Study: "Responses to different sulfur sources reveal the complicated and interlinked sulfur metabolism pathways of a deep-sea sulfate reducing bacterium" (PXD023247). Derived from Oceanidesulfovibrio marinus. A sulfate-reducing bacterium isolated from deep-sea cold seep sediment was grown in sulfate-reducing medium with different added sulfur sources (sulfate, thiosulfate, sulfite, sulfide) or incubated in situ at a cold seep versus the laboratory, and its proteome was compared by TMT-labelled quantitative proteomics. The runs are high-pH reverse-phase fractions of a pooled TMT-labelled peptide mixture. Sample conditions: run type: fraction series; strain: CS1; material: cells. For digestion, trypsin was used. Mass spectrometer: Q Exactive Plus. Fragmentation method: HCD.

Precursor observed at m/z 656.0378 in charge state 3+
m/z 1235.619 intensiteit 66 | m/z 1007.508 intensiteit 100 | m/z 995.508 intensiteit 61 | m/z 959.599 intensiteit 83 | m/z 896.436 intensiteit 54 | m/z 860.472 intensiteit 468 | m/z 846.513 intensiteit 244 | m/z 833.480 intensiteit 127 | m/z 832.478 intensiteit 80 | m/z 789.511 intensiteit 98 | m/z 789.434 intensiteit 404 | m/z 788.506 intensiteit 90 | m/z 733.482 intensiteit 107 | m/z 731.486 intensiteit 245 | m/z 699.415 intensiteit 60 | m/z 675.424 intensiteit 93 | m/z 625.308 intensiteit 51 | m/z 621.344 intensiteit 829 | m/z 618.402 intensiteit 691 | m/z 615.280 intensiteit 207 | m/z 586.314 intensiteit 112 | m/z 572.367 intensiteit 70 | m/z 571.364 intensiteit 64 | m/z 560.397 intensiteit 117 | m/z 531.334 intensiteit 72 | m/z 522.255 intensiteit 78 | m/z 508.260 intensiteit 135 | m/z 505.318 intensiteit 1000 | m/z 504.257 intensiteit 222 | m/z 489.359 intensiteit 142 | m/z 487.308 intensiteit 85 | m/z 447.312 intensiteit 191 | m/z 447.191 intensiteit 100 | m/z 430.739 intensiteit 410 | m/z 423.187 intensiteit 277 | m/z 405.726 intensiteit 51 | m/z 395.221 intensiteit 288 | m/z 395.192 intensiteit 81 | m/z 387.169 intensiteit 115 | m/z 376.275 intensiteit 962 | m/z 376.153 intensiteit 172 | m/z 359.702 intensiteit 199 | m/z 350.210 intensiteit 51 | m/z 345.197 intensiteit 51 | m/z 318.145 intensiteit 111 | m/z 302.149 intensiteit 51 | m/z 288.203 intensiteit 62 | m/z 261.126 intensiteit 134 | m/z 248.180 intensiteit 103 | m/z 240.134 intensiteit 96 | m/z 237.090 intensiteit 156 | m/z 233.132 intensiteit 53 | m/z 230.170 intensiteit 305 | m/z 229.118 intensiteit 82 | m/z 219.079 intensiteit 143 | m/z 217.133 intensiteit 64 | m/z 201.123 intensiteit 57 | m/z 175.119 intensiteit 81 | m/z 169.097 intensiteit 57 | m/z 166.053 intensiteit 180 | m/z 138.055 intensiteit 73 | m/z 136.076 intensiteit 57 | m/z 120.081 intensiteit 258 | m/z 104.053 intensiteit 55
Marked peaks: 376.275 (y1 +K[TMT6plex]), 505.318 (y2 +E), 618.402 (y3 +L), 731.486 (y4 +L), 846.513 (y5 +D), 959.599 (y6 +L), 345.197 (b1 +[TMT6plex]-D), 508.260 (b2 +Y), 621.344 (b3 +L), 789.434 (b5 +PA), 860.472 (b6 +A), 1007.508 (b7 +M[Oxidation]), 1235.619 (b9 +LD), 487.308 (y2-18), 832.478 (a6), 169.097 (int PA), 201.123 (int LD-28), 219.079 (int AM[Oxidation]), 229.118 (int LD), 233.132 (int M[Oxidation]L-28), 240.134 (int PAA), 261.126 (int M[Oxidation]L), 376.153 (int M[Oxidation]LD), 387.169 (int PAAM[Oxidation]), 447.191 (int AM[Oxidation]LD), 615.280 (int PAAM[Oxidation]LD), 104.053 (imm. M), 136.076 (imm. Y), 230.170 (whole tag)
Candidate: [TMT6plex]-DYLPAAM[Oxidation]LDLLEK[TMT6plex] [firm, 99%]
Modifications: a TMT 6/10/11-plex tag on the N-terminus, oxidation on M7 and a TMT 6/10/11-plex tag on K13
Elemental formula: C84[13C]8H150N16[15N]2O26S
Theoretical neutral mass: 1965.0898 Da
Explained intensity: 62%
Cleavages seen: 11 of 12